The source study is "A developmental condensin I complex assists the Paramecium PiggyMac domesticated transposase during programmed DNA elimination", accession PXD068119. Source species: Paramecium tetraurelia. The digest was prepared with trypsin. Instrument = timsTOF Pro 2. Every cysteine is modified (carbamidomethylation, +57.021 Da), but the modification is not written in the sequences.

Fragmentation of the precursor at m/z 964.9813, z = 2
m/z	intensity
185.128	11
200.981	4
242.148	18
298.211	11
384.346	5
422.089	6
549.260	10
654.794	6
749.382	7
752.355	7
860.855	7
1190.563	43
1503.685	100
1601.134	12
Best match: IAIQPSEPENTSINSNSK
Probability: 90%
Modified residues: none | Formula: C80H133N23O32 | Precursor error: -0.3 ppm | Explained intensity: 84% | Bond coverage: 6 of 17 | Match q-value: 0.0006 | Taxon: Paramecium tetraurelia | Observed mass: 1927.948 Da
Identified fragments: b2 (185.13) | IQ internal (242.15) | b3 (298.21) | y5 (549.26) | y7 (749.38) | y14++ (752.36) | y11 (1190.56) | y14 (1503.69)